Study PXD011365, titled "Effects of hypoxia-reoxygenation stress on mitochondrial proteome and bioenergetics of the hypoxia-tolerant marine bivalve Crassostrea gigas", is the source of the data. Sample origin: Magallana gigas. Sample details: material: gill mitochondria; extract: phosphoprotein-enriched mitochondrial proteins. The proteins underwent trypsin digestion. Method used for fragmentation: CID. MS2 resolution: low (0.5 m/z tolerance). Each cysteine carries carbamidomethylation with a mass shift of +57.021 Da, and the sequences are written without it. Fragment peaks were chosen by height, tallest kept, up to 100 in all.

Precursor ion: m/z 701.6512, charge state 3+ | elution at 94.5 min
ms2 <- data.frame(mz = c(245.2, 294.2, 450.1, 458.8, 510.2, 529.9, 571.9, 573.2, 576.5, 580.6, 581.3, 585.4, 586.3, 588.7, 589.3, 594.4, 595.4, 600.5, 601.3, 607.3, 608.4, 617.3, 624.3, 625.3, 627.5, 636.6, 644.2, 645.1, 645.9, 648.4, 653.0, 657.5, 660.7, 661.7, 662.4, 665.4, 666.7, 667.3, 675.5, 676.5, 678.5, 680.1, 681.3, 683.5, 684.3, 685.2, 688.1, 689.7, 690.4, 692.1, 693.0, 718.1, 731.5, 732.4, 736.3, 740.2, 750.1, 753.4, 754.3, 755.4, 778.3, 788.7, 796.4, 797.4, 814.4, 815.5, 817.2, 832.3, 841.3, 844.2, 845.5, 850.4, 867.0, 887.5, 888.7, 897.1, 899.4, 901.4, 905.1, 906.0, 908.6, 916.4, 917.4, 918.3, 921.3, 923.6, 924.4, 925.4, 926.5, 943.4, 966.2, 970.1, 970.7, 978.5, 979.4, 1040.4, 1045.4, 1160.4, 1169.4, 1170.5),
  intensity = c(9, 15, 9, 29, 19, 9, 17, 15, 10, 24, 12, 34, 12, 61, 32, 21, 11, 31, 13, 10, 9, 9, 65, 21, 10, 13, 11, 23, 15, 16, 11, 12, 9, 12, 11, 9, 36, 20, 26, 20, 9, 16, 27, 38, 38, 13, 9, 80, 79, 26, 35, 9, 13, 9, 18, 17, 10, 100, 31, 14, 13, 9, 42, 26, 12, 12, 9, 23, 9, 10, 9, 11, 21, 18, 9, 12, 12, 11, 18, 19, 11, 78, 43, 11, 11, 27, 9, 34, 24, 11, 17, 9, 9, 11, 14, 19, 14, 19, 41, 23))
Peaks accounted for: y2 +FK at 294.2, y4 +SE at 510.2, y5 +N at 624.3, y6 +E at 753.4, y7 +Y at 916.4, y8 +E at 1045.4, y9 +D at 1160.4, y14++ at 867.0, y15++ +L at 923.6, b7 at 814.4, b8 +E at 943.4, b9++ +D at 529.9, b10++ +E at 594.4, b7-H2O at 796.4, b10-H2O++ at 585.4, y5 isotope at 625.3, y6 isotope at 754.3, y7 isotope at 917.4
Best candidate: EQLKDSIEDEYENSEFK (0.99)
Modified residues: none | Theoretical neutral mass: 2101.9328 Da | Error: -0.5 ppm | Matched intensity: 28% | Bonds covered: 10 of 16 | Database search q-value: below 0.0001 | From protein: Integrin alpha second immunoglobulin-like domain-containing protein (A0A8W8M8W7) | Taxon: Magallana gigas | Order taken from the database: E1-Q2, K4-I7, S14-E15, F16-K17